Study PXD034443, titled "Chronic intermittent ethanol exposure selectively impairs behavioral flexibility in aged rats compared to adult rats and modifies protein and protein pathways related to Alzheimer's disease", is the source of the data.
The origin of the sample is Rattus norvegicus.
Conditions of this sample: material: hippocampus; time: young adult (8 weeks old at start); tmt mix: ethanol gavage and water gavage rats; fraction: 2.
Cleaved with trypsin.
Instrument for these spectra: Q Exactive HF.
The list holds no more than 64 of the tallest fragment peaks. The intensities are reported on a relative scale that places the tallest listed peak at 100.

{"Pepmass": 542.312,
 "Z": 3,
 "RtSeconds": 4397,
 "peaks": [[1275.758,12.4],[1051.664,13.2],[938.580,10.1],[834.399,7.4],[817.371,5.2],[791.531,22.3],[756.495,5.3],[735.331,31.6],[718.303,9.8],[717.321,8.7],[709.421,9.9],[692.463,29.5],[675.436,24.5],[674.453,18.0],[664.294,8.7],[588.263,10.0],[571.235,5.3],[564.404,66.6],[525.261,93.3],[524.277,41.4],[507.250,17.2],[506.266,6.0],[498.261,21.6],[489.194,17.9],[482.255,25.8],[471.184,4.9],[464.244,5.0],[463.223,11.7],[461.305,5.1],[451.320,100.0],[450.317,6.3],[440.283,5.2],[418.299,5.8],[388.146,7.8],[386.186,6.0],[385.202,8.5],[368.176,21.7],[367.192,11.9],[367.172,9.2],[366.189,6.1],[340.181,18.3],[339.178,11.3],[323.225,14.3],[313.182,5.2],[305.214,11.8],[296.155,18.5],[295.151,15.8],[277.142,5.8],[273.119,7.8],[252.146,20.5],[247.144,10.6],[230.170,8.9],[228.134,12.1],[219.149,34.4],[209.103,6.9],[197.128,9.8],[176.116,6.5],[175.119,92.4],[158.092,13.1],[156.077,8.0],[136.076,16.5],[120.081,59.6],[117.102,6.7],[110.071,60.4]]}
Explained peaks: 451.320 -> y1; 564.404 -> y2; 692.463 -> y3; 791.531 -> y4; 247.144 -> b2; 463.223 -> b4; 664.294 -> b6; 735.331 -> b7; 834.399 -> b8; 674.453 -> y3-H2O; 675.436 -> y3-NH3; 717.321 -> b7-H2O; 718.303 -> b7-NH3; 817.371 -> b8-NH3; 219.149 -> a2; 273.119 -> int. SNA; 388.146 -> int. DSNA; 120.081 -> imm(F); 305.214 -> tag ion
Ranked matches:
#1 FVTDSNAVVQLK[+304.2071] (almost certain)
Matched intensity: 39% | Backbone bonds with an ion: 8 of 11 | Source protein: Cytoskeleton-associated protein 5 (Ckap5, A0A8I6ALB1) | Residues: 56-67 | Measured neutral mass: 1623.914 Da | Order not fixed by the main ion series: F1-V2, T3-D4, S5-N6